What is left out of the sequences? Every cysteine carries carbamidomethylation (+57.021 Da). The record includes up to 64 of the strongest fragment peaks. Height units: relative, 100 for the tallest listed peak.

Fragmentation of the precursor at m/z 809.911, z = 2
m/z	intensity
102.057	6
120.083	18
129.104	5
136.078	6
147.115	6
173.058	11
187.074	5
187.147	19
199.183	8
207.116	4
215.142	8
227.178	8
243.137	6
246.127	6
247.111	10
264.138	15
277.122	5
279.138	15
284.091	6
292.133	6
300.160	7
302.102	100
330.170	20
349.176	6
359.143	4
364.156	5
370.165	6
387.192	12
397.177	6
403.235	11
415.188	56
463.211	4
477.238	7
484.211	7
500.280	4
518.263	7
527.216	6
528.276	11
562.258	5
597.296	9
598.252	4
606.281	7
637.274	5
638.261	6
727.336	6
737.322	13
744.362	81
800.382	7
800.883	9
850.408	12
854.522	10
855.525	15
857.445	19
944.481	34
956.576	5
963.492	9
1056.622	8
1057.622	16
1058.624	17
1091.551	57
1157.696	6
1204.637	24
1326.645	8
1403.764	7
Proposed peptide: DGEIIFSLPEDNAAK
Assignment confidence: high
Modifications: none | Elemental formula: C71H111N17O26 | Intensity explained: 62% | Residues the ladder does not order: D1-G2, P9-E10, N12-A14
What each peak is: 302.10 is b(3), 744.36 is y(7), 1091.55 is y(10), 415.19 is b(4), 944.48 is y(9), 1204.64 is y(11), 857.45 is y(8), 120.08 is Imm-F, 387.19 is a(4), 528.28 is b(5), 403.24 is y(4), 173.06 is b(2), 199.18 is II-CO internal, 215.14 is EI-CO internal, 227.18 is II internal, 300.16 is GEI internal, 518.26 is y(5), 243.14 is EI internal, 527.22 is PEDNA internal, 102.06 is Imm-E, 397.18 is b(4)-H2O, 147.12 is y(1), 727.34 is y(7)-NH3, 284.09 is b(3)-H2O, 129.10 is y(1)-H2O, 187.07 is GE internal, 598.25 is PEDNAA internal, 500.28 is a(5)

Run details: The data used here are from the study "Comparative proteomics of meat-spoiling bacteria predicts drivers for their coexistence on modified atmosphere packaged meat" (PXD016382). Sample conditions: material: bacterial cells; medium: meat simulation medium; time: exponential growth phase. The protein sample was treated with trypsin for digestion. Note that the data were acquired on Q Exactive HF-X with HCD fragmentation.